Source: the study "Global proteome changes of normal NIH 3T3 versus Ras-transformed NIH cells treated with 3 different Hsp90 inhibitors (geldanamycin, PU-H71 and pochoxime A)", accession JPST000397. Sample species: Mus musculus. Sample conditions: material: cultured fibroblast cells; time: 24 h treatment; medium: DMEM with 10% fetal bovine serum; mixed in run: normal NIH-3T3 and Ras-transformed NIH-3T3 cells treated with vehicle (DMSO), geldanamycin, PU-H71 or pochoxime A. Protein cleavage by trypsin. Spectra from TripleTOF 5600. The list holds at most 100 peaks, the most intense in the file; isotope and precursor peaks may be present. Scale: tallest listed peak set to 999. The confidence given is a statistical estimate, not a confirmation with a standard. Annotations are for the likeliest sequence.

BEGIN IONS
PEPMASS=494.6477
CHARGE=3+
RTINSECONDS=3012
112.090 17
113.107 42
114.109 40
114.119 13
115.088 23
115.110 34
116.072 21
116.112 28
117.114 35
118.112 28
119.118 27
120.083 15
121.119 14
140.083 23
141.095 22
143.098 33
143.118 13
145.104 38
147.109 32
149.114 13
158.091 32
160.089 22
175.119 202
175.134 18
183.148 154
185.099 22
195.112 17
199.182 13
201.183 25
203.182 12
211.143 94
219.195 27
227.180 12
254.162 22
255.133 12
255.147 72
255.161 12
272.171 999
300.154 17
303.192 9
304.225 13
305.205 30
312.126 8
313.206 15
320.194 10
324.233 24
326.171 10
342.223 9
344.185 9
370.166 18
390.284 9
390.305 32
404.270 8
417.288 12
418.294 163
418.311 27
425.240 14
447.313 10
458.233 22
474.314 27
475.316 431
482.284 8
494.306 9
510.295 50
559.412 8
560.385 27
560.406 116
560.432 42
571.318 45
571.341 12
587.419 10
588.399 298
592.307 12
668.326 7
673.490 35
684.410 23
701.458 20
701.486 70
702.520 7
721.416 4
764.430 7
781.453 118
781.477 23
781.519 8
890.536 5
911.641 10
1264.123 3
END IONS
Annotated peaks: 175.119 [y1 +R]; 272.171 [y2 +P]; 458.233 [y4 +AD]; 571.318 [y5 +L]; 684.410 [y6 +I]; 781.453 [y7 +P]; 418.294 [b1 +(itraq8)-L]; 475.316 [b2 +G]; 588.399 [b3 +L]; 701.486 [b4 +I]; 158.091 [y1-NH3]; 254.162 [y2-H2O]; 255.147 [y2-NH3]; 370.166 [y3-NH3]; 185.099 [y3-H2O^2]; 764.430 [y7-NH3]; 390.305 [a1]; 560.406 [a3]; 673.490 [a4]; 183.148 [IP-CO internal]; 211.143 [IP internal]; 300.154 [LAD internal]; 113.107 [reporter]; 114.109 [reporter]; 114.119 [reporter]; 115.110 [reporter]; 116.112 [reporter]; 117.114 [reporter]; 118.112 [reporter]; 119.118 [reporter]; 121.119 [reporter]
Putative peptide: (itraq8)-LGLIPILADPR
Reliability: firm
Mods: an iTRAQ 8-plex tag on the N-terminus | Share of listed intensity explained: 78% | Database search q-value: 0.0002 | Protein match: DNA-directed RNA polymerases I and III subunit RPAC1 (Polr1c, P52432) | Protein positions: 110-120 | Protein's organism: Mus musculus | Precursor neutral mass: 1480.921 Da | Order not shown by the fragments: A8-D9